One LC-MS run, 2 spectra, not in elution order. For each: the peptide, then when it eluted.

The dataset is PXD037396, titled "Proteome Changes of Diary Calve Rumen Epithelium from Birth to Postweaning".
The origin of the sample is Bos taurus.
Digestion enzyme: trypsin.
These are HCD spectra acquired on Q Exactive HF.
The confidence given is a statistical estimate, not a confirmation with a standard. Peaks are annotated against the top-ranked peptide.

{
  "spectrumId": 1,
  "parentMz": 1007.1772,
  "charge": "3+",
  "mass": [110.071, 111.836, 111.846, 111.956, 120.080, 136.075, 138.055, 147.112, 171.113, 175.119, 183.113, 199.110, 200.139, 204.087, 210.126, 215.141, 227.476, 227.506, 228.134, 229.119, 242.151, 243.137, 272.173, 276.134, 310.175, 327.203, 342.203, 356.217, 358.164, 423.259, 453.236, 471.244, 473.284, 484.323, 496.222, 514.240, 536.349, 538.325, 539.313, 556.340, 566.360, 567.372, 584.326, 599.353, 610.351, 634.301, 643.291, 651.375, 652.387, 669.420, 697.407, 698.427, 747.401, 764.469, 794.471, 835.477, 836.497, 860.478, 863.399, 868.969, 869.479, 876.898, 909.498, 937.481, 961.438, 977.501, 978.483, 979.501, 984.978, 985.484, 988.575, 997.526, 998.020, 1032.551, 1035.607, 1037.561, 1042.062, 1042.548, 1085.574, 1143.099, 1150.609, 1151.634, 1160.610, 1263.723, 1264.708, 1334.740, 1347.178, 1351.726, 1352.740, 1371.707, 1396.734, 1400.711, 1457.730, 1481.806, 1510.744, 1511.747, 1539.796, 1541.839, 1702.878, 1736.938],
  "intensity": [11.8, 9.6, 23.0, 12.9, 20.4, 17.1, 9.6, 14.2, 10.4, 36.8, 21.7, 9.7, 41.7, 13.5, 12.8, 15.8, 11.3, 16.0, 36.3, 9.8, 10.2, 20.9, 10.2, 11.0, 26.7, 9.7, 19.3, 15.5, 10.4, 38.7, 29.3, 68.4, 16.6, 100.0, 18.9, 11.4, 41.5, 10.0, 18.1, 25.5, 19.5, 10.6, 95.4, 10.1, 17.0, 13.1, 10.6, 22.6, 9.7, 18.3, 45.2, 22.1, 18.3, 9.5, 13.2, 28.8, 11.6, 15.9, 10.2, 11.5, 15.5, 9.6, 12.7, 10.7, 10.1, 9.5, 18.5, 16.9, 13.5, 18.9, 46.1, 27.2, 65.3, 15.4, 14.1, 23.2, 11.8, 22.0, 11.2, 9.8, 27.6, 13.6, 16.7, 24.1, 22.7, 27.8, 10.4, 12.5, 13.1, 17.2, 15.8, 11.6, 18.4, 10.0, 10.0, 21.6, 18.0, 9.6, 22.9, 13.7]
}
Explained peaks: {"175.119": "y1", "473.284": "y4", "610.351": "y5", "794.471": "y7", "909.498": "y8", "1037.561": "y9", "1264.708": "y11", "1351.726": "y12", "1539.796": "y14", "1702.878": "y15", "1042.062": "y19++", "1085.574": "y20++", "1143.099": "y21++", "1347.178": "y25++", "1396.734": "y26++", "228.134": "b2", "327.203": "b3", "210.126": "b2-H2O", "310.175": "b3-NH3", "200.139": "a2", "110.071": "immonium H", "136.075": "immonium Y", "1352.740": "y12 M+1"}
Top candidate: QVVSASYN[+0.9840]SPIGLYSTSNIQDALHGQLR [fairly high]
Retention time: 52.1 min

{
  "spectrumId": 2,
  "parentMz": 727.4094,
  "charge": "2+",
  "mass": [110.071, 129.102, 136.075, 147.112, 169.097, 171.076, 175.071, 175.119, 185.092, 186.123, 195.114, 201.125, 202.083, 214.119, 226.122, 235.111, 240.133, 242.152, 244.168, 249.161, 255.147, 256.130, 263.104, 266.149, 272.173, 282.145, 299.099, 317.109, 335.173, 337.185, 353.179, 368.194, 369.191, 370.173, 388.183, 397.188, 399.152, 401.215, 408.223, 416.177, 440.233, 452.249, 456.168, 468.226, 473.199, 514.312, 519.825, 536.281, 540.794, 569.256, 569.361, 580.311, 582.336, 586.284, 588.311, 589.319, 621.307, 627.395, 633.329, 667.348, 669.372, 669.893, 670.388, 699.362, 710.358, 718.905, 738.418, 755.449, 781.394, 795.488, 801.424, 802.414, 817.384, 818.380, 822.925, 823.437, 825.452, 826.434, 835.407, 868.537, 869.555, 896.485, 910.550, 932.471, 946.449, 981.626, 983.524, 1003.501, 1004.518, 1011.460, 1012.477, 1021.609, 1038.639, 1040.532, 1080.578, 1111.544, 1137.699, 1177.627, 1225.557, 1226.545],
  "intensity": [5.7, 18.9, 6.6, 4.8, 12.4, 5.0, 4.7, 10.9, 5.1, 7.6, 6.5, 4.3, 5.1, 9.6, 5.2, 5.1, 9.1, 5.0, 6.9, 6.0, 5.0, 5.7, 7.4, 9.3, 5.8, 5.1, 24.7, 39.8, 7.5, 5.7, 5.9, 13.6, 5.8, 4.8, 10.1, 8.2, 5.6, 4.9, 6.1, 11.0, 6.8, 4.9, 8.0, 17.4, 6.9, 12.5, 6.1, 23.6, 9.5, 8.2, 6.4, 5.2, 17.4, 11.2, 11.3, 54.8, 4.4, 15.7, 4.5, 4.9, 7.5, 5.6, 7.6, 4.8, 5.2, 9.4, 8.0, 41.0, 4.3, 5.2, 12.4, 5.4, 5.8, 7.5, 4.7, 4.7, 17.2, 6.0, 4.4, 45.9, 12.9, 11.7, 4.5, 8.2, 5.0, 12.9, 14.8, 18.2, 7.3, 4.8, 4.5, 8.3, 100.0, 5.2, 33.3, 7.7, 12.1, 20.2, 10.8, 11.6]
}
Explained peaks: {"147.112": "y1", "244.168": "y2", "514.312": "y4", "627.395": "y5", "755.449": "y6", "868.537": "y7", "981.626": "y8", "1038.639": "y9", "519.825": "y9++", "1137.699": "y10", "569.361": "y10++", "670.388": "y12++", "202.083": "b2", "317.109": "b3", "416.177": "b4", "473.199": "b5", "586.284": "b6", "699.362": "b7", "129.102": "y1-H2O", "738.418": "y6-NH3", "1021.609": "y9-NH3", "299.099": "b3-H2O", "399.152": "b4-NH3", "456.168": "b5-NH3", "569.256": "b6-NH3", "388.183": "a4", "718.905": "p-NH3++"}
Top candidate: NSN[+0.9840]VGLIQLNRPK [fairly high] or N[+0.9840]SNVGLIQLNRPK [very low]
Localization is not certain.
Retention time: 31.6 min